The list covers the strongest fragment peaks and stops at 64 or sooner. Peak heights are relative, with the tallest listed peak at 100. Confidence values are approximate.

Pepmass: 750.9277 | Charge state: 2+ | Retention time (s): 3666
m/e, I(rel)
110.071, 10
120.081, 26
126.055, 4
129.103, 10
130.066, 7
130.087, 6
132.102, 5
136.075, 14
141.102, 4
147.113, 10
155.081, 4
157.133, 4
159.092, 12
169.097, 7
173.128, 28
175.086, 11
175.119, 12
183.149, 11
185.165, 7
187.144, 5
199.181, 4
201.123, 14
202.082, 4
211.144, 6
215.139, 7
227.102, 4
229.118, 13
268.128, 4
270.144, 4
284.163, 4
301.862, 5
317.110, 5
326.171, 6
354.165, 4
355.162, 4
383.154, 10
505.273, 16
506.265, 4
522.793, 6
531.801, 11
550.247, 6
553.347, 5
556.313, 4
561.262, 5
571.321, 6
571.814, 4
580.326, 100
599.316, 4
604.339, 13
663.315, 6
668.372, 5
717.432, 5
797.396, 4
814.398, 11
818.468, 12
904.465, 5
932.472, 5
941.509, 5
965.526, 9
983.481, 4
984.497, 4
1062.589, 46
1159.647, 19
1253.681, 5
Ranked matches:
1. LDLPPFTLVGATTR (near certain)
Mods: none
Mass error: +4.0 ppm
Bond coverage: 8 of 13
Peak annotations: 120.081: imm F, 175.119: y1, 183.149: internal LP-CO, 187.144: internal TL-CO, 201.123: a2, 211.144: internal LP, 215.139: internal TL, 229.118: b2, 326.171: internal DLP, 505.273: y5, 522.793: y10-H2O++, 531.801: y10++, 556.313: internal PPFTL, 571.321: y11-H2O++, 571.814: y11-NH3++, 580.326: y11++, 604.339: y6, 717.432: y7, 818.468: y8, 1062.589: y10, 1159.647: y11

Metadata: Enzyme used for proteolysis: trypsin. MS instrument: Q Exactive | fragmentation: HCD.